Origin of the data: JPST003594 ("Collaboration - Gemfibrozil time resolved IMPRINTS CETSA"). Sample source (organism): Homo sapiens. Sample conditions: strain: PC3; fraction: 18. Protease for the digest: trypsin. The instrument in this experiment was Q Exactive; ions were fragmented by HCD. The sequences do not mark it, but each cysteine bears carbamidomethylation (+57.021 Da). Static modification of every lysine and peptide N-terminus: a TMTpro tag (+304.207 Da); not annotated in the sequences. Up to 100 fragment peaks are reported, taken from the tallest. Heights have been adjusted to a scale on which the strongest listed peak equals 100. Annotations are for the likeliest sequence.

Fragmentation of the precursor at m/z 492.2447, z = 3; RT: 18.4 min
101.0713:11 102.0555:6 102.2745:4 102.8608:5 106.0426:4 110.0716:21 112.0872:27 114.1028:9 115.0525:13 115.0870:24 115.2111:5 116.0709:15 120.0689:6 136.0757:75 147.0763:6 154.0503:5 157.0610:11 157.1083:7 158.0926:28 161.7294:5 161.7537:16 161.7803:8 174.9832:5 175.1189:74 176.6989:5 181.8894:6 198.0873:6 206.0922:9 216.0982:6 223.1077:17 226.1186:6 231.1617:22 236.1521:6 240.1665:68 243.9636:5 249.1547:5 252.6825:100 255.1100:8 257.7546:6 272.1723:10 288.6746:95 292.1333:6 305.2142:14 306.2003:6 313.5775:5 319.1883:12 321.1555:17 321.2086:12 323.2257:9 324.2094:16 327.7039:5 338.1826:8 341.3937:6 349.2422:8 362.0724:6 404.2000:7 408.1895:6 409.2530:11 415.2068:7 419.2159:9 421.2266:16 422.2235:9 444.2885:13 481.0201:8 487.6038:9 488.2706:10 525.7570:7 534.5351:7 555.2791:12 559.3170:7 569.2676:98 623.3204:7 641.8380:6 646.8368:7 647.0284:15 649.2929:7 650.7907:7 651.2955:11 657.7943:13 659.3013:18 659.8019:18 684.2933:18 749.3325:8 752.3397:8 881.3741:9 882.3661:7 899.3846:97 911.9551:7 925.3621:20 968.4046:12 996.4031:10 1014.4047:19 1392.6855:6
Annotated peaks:
| m/z | ion |
|---|---|
| 101.07 | Q immonium |
| 112.09 | R-17 immonium |
| 136.08 | Y immonium |
| 157.11 | y1-18 |
| 158.09 | y1-17 |
| 175.12 | y1 |
| 198.09 | int(SQ-18) |
| 216.10 | int(SQ) |
| 231.16 | b1^2 |
| 288.67 | b2^2 |
| 305.21 | tag ion |
| 321.16 | y2-17 |
| 338.18 | y2 |
| 408.19 | y3-17 |
| 525.76 | b7^2 |
| 559.32 | b2-17 |
| 569.27 | y5 |
| 684.29 | y6 |
| 881.37 | y8-18 |
| 882.37 | y8-17 |
| 899.38 | y8 |
| 996.40 | y9-18 |
| 1014.40 | y9 |
Plausible peptides:
* RDSQDGSSYR | 0.99
Formula: C53[13C]7H96N18[15N]2O23 | Monoisotopic mass: 1473.7133 Da | Precursor error: -0.7 ppm | Explained intensity: 46% | Bonds covered: 7 of 9 | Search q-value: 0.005 | Observed mass: 1473.712 Da | Order not shown by the fragments: S3-Q4, G6-S7